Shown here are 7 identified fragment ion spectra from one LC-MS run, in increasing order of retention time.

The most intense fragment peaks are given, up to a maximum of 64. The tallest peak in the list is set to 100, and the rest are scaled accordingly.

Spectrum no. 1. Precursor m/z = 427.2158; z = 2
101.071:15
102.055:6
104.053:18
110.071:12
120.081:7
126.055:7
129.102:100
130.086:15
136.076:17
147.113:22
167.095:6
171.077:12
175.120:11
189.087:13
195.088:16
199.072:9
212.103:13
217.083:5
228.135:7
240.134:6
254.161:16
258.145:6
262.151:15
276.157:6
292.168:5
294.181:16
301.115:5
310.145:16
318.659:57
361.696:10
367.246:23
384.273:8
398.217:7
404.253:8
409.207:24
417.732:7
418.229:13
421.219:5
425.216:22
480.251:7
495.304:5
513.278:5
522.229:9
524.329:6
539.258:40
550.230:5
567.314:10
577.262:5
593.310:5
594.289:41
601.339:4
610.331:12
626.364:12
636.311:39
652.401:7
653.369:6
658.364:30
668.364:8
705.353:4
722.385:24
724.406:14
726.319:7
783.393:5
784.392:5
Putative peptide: MKNGEFK
Estimated probability: 99%
Peak identities:
ion	m/z
imm. E	102.055
imm. M	104.053
imm. F	120.081
y1-18	129.102
y1-17	130.086
y1	147.113
y2	294.181
y6(2+)	361.696
y4	480.251
y5-17	577.262
y5	594.289
y6-17	705.353
y6	722.385
Probable co-eluting peptide: RPLQDTYKEK, charge 3, m/z 426.57; its peaks: b2 254.161, y2 276.157, b3 367.246, y3 404.253, b4 495.304, y4 567.314, b5 610.331, y5 668.364, y6 783.393

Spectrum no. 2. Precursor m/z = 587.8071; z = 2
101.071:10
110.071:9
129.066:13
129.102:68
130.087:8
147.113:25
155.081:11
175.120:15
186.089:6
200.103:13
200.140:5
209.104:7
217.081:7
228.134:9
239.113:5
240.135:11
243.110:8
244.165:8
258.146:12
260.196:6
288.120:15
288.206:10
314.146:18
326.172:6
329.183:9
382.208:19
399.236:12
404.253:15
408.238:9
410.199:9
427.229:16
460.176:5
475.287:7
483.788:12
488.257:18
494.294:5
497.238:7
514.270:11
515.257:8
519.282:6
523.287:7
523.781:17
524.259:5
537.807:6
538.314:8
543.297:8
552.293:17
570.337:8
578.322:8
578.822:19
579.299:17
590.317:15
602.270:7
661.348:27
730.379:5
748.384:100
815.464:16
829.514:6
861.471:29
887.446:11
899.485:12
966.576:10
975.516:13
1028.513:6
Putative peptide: AGANLSAADKEK
Estimated probability: 99%
Peak identities:
ion	m/z
a2	101.071
b2	129.066
y1-18	129.102
y1-17	130.087
y1	147.113
int AN	186.089
b3	200.103
int NL-28	200.140
int NL	228.134
int GAN	243.110
y2-18	258.146
b4	314.146
a5	399.236
y3	404.253
b5-17	410.199
b5	427.229
y9(2+)	488.257
b6-17	497.238
b6	514.270
y10-17(2+)	515.257
y4	519.282
y10(2+)	523.781
y11(2+)	552.293
prec-17(2+)	579.299
y5	590.317
y6	661.348
y7-18	730.379
y7	748.384
y8	861.471
y9	975.516
b11	1028.513

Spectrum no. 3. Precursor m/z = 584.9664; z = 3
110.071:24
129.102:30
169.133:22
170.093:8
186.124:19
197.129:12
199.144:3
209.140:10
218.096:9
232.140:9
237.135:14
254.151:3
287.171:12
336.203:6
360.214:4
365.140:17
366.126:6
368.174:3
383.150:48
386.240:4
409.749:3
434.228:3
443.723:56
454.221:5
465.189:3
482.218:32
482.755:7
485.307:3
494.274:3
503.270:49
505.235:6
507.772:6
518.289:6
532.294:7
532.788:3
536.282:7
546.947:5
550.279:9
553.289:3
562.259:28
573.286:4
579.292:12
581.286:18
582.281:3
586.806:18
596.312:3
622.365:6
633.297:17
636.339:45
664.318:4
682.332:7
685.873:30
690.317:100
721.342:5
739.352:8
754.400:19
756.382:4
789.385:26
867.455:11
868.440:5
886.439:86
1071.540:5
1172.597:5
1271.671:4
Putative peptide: NMHVVTGKPVGAGGSEGR
Estimated probability: 99%
Peak identities:
ion	m/z
imm. H	110.071
int PV-28	169.133
int GK	186.124
int PV	197.129
int VV	199.144
int HV-28	209.140
a2	218.096
y2	232.140
int HV	237.135
int PVG	254.151
int TGK	287.171
int HVV	336.203
b3-18	365.140
b3-17	366.126
int MHV	368.174
b3	383.150
int VTGK	386.240
b8(2+)	434.228
y10(2+)	443.723
a4	454.221
b4-17	465.189
b4	482.218
b9(2+)	482.755
y16(3+)	503.270
y5	505.235
y11(2+)	507.772
b10(2+)	532.294
y12(2+)	536.282
y17(3+)	546.947
a5	553.289
y6	562.259
prec-17(3+)	579.292
b5	581.286
y13(2+)	586.806
b12(2+)	596.312
y7	633.297
y14(2+)	636.339
b6-18	664.318
b6	682.332
y15(2+)	685.873
y8	690.317
b7-18	721.342
b7	739.352
y16(2+)	754.400
y9	789.385
b8	867.455
y10	886.439
y13	1172.597
y14	1271.671

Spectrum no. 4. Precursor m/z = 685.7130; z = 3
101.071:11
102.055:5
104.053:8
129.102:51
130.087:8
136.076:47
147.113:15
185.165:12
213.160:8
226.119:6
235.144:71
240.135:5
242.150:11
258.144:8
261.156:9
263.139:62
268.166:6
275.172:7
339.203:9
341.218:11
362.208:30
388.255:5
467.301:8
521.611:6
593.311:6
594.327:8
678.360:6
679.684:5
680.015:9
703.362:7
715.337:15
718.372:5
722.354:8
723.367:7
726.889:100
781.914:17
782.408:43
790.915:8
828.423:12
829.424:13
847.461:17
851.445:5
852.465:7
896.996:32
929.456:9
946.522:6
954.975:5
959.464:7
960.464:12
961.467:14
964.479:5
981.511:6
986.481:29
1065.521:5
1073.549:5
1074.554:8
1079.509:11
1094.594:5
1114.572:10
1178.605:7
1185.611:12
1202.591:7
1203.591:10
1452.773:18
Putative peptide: YVVIQPGIAKGPEGEEIQK
Estimated probability: 99%
Peak identities:
ion	m/z
imm. Q	101.071
imm. E	102.055
y1-18	129.102
y1-17	130.087
imm. Y	136.076
y1	147.113
int VI-28	185.165
int VI	213.160
int QP	226.119
a2	235.144
int IQ	242.150
y2-17	258.144
b2	263.139
int PGI	268.166
y2	275.172
int IQP	339.203
int VIQ	341.218
b3	362.208
y3	388.255
int PGIAK	467.301
y11(2+)	593.311
y13(2+)	678.360
y6	703.362
y14-17(2+)	718.372
y14(2+)	726.889
y15-18(2+)	781.914
y15-17(2+)	782.408
y15(2+)	790.915
y16(2+)	847.461
y17(2+)	896.996
y8	929.456
y18(2+)	946.522
y9	986.481
y10	1114.572
y11	1185.611
y14	1452.773

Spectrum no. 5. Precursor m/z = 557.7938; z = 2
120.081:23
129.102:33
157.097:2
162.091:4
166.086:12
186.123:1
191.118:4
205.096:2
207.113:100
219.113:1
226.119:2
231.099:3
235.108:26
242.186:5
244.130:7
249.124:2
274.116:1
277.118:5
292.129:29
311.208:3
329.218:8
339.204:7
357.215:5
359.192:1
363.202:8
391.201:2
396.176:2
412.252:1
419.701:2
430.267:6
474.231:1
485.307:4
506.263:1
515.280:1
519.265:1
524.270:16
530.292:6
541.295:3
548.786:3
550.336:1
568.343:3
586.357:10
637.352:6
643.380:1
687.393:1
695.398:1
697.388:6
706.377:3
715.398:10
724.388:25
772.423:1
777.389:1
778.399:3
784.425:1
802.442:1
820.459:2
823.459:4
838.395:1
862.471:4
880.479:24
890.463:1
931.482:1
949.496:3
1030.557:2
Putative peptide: SFGVSLKTEF
Estimated probability: 99%
Peak identities:
ion	m/z
imm. F	120.081
int GV-28	129.102
int GV	157.097
y1	166.086
int FG	205.096
a2	207.113
int GVS-18	226.119
int TE	231.099
b2	235.108
int LK	242.186
int GVS	244.130
b3-18	274.116
y2-18	277.118
b3	292.129
int SLK-18	311.208
int SLK	329.218
int GVSL	357.215
int KTE	359.192
a4	363.202
b4	391.201
y3	396.176
int SLKT	430.267
y4-18	506.263
y4	524.270
prec-18(2+)	548.786
y5	637.352
y6-18	706.377
y6	724.388
b8-18	802.442
b8	820.459
y7	823.459
y8-18	862.471
y8	880.479
b9-18	931.482
b9	949.496

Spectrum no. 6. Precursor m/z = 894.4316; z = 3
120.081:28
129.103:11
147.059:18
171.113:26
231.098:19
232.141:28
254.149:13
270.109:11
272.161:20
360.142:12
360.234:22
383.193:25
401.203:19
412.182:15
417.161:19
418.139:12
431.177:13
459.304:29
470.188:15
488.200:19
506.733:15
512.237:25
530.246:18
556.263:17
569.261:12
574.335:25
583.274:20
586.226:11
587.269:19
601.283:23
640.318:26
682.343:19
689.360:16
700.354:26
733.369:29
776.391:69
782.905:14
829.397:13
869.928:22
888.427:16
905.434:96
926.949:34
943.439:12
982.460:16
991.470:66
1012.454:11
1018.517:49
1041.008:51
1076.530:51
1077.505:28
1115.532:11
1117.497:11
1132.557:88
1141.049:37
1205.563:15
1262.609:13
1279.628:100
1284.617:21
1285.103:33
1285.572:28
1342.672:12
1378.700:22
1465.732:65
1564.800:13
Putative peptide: IGTEEAVENC[+71.0371]VSVFNLESDDVKGR
Estimated probability: 90%
Peak identities:
ion	m/z
imm. F	120.081
b2	171.113
int TE	231.098
y2	232.141
b3-18	254.149
b3	272.161
int TEE	360.142
y3	360.234
b4-18	383.193
b4	401.203
int GTEE	417.161
int ENC[+71.0371]	418.139
int TEEA	431.177
y4	459.304
b5-18	512.237
b5	530.246
y5	574.335
b6-18	583.274
b6	601.283
y11(2+)	640.318
b7-18	682.343
y6	689.360
b7	700.354
y13(2+)	733.369
y7	776.391
y14(2+)	782.905
b8	829.397
y15(2+)	869.928
prec-18(3+)	888.427
y8	905.434
y16(2+)	926.949
b9	943.439
y17-18(2+)	982.460
y17(2+)	991.470
y9	1018.517
y18(2+)	1041.008
y19(2+)	1076.530
y10-17	1115.532
b10	1117.497
y10	1132.557
y20(2+)	1141.049
y21(2+)	1205.563
y11-17	1262.609
y11	1279.628
b12-18	1285.572
y12	1378.700
y13	1465.732
y14	1564.800

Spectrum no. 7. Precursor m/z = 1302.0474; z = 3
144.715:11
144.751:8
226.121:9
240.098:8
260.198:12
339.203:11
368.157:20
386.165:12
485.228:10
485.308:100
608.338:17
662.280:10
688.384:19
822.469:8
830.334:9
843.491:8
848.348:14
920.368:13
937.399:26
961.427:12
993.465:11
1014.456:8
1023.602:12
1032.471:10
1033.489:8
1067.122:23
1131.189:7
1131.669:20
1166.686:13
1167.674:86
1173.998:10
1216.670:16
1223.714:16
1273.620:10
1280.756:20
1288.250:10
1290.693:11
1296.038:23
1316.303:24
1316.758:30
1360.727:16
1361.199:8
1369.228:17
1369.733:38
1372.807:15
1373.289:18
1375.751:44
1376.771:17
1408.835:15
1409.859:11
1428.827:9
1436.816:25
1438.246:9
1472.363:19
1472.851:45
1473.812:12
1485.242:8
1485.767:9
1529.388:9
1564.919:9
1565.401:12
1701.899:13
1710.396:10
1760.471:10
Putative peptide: EQQFEDALAQLGELAKSPEANIIKLPNISASIPQLK
Estimated probability: 90%
Peak identities:
ion	m/z
int PQ	226.121
b2-18	240.098
y2	260.198
int IPQ	339.203
b3-18	368.157
b3	386.165
y4	485.308
b5	662.280
b7-18	830.334
y8	843.491
b7	848.348
b8	961.427
b9-18	1014.456
y19(2+)	1023.602
b9	1032.471
y20(2+)	1067.122
y22(2+)	1166.686
y11	1167.674
b11	1273.620
y12	1280.756
prec-18(3+)	1296.038
b25-17(2+)	1360.727
b25(2+)	1369.228
b25(2+)+i	1369.733
y26(2+)	1372.807
y13	1408.835
y27(2+)	1436.816
y28(2+)	1472.363
b32-17(2+)	1701.899
b32(2+)	1710.396

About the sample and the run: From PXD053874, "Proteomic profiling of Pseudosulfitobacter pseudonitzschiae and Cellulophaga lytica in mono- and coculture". The study's record names Cellulophaga lytica and Pseudosulfitobacter pseudonitzschiae. The sample was digested using trypsin. The fragmentation method was HCD, and the measurements were made on Orbitrap Exploris 480.